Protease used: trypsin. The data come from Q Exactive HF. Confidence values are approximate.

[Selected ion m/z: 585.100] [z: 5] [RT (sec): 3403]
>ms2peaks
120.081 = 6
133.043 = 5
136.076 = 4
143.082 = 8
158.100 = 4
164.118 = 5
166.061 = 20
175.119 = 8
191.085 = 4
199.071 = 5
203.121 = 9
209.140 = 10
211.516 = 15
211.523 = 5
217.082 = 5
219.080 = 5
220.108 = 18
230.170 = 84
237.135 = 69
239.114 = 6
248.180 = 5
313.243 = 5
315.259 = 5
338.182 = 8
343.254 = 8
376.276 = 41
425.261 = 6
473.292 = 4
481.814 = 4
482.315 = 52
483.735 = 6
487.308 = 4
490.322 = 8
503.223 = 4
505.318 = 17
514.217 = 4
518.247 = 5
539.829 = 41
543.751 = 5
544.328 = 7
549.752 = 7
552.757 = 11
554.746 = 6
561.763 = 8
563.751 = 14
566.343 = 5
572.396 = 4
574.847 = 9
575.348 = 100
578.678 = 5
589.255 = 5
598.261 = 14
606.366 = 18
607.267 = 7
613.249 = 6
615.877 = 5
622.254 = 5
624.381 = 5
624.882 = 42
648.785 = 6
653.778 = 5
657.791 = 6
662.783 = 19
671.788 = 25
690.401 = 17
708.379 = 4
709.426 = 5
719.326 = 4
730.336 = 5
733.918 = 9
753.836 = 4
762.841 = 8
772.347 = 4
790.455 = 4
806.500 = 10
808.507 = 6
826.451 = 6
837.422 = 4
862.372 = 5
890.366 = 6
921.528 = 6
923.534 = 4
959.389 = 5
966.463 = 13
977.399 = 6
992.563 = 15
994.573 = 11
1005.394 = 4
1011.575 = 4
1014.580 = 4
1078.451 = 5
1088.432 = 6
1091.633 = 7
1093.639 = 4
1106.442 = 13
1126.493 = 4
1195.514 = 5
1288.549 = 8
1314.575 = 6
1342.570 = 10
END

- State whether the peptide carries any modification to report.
  Yes, the peptide has carbamidomethylation on C9, a TMT 6/10/11-plex tag on K18 and a TMT 6/10/11-plex tag on K21.

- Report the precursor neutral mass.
  Computed: 2920.464 Da. Method: (m/z − 1.00728) × 5.

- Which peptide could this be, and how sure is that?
  VHTVRDEEC[+57.0215]SELSMVADK[+229.1629]TEK[+229.1629]
Probability correct: 99%

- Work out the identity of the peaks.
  {"imm(C(cam))": 133.04, "internal SM-CO": 191.09, "internal SE-H2O": 199.07, "a2": 209.14, "internal SE": 217.08, "internal SM": 219.08, "cleaved tag": 230.17, "b2": 237.14, "internal HT": 239.11, "b3": 338.18, "y1": 376.28, "internal DK[+229.1629]": 473.29, "y4++": 482.32, "b8++": 483.74, "y2-H2O": 487.31, "y2": 505.32, "y5++": 539.83, "internal ADK[+229.1629]": 544.33, "b9-H2O++": 554.75, "b9++": 563.75, "y6-H2O++": 566.34, "y6++": 575.35, "b10-H2O++": 598.26, "y3": 606.37, "b10++": 607.27, "y7-H2O++": 615.88, "y7++": 624.88, "b11-H2O++": 662.78, "b11++": 671.79, "y8++": 690.40, "b6": 708.38, "b12-H2O++": 719.33, "y9++": 733.92, "b13-H2O++": 762.84, "y10++": 790.46, "b7": 837.42, "b8": 966.46, "b9": 1126.49, "b10-H2O": 1195.51, "a11": 1314.58, "b11": 1342.57}